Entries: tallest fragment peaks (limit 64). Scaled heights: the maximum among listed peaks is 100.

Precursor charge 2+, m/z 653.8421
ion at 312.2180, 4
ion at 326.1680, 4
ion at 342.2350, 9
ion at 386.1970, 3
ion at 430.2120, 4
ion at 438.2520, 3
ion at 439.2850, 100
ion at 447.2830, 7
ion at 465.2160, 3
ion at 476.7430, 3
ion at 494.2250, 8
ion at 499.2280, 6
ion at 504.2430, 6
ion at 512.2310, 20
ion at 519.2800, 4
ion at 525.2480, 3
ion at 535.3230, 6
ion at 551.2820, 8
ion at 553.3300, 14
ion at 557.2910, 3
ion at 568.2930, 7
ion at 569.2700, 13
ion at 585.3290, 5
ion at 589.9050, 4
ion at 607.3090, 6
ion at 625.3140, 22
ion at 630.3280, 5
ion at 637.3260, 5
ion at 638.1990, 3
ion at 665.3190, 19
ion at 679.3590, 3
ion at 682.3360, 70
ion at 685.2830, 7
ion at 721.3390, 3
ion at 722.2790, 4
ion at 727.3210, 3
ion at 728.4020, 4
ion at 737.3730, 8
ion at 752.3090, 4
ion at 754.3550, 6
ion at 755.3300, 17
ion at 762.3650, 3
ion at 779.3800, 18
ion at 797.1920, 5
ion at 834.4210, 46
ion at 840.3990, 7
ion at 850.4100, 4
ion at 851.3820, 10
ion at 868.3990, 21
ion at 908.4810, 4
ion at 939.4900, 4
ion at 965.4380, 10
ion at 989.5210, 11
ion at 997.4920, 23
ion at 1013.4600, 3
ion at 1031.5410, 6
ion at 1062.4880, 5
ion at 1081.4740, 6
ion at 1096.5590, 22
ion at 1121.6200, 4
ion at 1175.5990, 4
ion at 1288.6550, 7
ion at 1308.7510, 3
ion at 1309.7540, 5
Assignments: 342.2350 (y3), 439.2850 (y4), 553.3300 (y5), 512.2310 (b5), 625.3140 (b6), 754.3550 (b7), 868.3990 (b8), 965.4380 (b9), 1062.4880 (b10), 1175.5990 (b11), 494.2250 (b5-H2O), 607.3090 (b6-H2O), 851.3820 (b8-NH3), 840.3990 (a8), 326.1680 (internal-EPV), 568.2930 (internal-PVELE), 682.3360 (internal-PVELEN)
Call: GEPVELENPPLL - confident
Molecular formula: C59H95N13O20 | Precursor mass error: -9.2 ppm | Bond coverage: 7 of 11 | Protein match: TP53-binding protein 1 (TP53BP1, Q12888) | Organism: Homo sapiens | Measured neutral mass: 1305.670 Da | Order not fixed by the main ion series: G1-E5

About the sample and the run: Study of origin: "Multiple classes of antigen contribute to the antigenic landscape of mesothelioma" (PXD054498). The sample was prepared from Homo sapiens. Experimental condition: material: pleural effusion cells; clinical group: epithelioid malignant pleural mesothelioma; extract: HLA class I peptides (W6/32 immunoprecipitation). No protease step here; the peptides were measured undigested. What were the spectra measured on? Bruker Daltonics timsTOF series.